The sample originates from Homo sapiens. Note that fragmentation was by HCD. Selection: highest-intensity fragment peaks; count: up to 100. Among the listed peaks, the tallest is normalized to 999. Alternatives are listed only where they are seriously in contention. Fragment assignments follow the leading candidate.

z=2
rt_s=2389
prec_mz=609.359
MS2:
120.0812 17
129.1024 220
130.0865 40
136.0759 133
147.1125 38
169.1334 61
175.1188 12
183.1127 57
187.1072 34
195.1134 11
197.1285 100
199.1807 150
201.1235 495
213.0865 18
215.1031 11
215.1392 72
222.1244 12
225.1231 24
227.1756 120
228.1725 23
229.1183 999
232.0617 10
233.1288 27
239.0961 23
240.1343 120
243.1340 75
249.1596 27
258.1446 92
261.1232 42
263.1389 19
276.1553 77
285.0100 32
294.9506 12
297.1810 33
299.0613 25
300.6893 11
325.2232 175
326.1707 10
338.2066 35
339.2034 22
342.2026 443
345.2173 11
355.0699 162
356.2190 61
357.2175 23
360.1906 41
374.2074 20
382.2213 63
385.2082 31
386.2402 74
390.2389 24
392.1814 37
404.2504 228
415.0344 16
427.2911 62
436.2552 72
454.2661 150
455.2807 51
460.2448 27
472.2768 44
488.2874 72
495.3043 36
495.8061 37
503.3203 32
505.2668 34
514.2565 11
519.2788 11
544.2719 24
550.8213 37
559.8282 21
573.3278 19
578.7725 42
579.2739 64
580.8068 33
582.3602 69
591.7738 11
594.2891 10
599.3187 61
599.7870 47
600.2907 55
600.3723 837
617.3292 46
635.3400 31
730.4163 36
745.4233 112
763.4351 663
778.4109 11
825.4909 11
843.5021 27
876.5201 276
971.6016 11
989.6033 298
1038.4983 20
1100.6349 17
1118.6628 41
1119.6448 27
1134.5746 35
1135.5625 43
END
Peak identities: y1 147.1125 | y2 276.1553 | y3 404.2504 | y4 503.3203 | y5 600.3723 | y5(2+) 300.6893 | y6 763.4351 | y6(2+) 382.2213 | y7 876.5201 | y8 989.6033 | y8(2+) 495.3043 | y9(2+) 559.8282 | b2 229.1183 | b3 342.2026 | y1-18 129.1024 | y1-17 130.0865 | y2-18 258.1446 | y3-18 386.2402 | y5-18 582.3602 | y6-18 745.4233 | y8-18 971.6016 | y9-18 1100.6349 | y9-18(2+) 550.8213 | a2 201.1235 | PV-28 internal 169.1334 | PV internal 197.1285 | LL-28 internal 199.1807 | EL-28 internal 215.1392 | EL-18 internal 225.1231 | LL internal 227.1756 | VK internal 228.1725 | YP-28 internal 233.1288 | EL internal 243.1340 | YP internal 261.1232 | PVK internal 325.2232 | ELL-18 internal 338.2066 | ELL internal 356.2190 | YPV internal 360.1906 | LYP internal 374.2074 | LLY internal 390.2389 | PVKE internal 454.2661 | YPVK internal 488.2874 | ELLY internal 519.2788 | Y immonium 136.0759 | y8(2+) isotope 495.8061
Peptide matches:
  VELLYPVKEK, 99%
Formula: C58H96N12O16
Monoisotopic mass: 1216.7067 Da
Intensity explained: 79%
Protein match: Epoxide hydrolase 1 (EPHX1, P07099)
Protein's organism: Homo sapiens
Neutral mass: 1216.703 Da
Order taken from the database: none